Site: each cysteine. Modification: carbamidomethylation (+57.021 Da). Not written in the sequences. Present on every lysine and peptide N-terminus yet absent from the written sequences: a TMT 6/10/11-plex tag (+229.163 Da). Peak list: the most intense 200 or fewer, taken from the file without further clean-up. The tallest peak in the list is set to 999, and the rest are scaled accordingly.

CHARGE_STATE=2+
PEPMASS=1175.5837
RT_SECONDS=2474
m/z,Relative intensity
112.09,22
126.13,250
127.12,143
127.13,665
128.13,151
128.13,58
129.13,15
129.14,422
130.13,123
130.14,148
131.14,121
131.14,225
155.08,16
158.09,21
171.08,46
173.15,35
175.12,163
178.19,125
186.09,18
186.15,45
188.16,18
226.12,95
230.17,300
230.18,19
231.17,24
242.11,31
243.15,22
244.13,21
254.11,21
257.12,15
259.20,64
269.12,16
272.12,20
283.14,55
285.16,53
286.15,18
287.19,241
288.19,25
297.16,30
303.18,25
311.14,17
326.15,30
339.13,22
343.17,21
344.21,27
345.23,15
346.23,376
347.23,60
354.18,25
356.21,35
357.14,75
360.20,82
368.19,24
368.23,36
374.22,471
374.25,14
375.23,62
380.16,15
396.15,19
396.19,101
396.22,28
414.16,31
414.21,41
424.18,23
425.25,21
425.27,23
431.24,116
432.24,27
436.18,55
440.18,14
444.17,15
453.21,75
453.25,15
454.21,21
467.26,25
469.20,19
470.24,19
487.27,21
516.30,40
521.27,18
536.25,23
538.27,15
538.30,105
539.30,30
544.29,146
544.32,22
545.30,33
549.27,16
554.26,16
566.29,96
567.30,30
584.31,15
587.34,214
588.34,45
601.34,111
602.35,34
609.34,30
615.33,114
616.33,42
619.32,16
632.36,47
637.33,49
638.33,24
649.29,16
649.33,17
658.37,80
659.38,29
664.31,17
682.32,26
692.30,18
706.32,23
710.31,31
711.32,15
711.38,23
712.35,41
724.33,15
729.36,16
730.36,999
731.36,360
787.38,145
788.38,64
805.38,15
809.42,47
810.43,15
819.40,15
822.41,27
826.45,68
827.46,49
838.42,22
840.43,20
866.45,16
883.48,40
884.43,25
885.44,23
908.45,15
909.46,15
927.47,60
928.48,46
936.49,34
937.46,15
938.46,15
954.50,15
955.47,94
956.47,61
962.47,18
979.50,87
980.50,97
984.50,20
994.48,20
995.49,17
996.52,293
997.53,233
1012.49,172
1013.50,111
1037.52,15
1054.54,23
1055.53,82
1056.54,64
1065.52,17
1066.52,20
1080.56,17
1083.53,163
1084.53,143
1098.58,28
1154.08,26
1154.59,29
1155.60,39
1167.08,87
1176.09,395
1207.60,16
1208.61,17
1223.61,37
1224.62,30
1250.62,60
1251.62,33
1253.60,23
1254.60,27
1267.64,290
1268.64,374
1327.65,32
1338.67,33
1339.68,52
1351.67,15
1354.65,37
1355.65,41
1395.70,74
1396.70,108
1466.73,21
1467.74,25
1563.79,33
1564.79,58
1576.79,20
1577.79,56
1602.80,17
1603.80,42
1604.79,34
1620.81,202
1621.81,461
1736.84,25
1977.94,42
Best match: GGEAEGGRPGDSTLEERTFR (favoured, 65%) / GGEAEGGPRGDSTLEERTFR (outside chance, 25%)
Neutral mass: 2349.153 Da
Ion assignments (top candidate): 730.36 [b6]; 127.13 [reporter]; 129.14 [reporter]; 731.36 [b6 iso1]; 230.17 [tag ion]; 126.13 [reporter]; 287.19 [b1]; 131.14 [reporter]; 1620.81 [y14]; 175.12 [y1]; 128.13 [reporter]; 130.14 [reporter]; 544.29 [b4]; 787.38 [b7]; 127.12 [reporter]; 130.13 [reporter]; 131.14 [reporter]; 955.47 [b17-18^2]; 357.14 [int. PGDS]; 788.38 [b7 iso1]; 259.20 [a1]; 128.13 [reporter]; 1564.79 [y13 iso1]; 1603.80 [y14-17]; 712.35 [b6-18]; 516.30 [a4]; 1604.79 [y14-17 iso1]; 545.30 [b4 iso1]; 1563.79 [y13]; 344.21 [b2]; 1254.60 [y10 iso1]; 288.19 [b1 iso1]; 231.17 [tag ion iso1]; 1253.60 [y10]; 112.09 [imm. R-17]; 158.09 [y1-17]; 1602.80 [y14-18]; 129.13 [reporter]

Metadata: Taxonomy: Homo sapiens. The proteins had been digested by trypsin. The mass spectrometer used was Q Exactive, with HCD as the fragmentation method.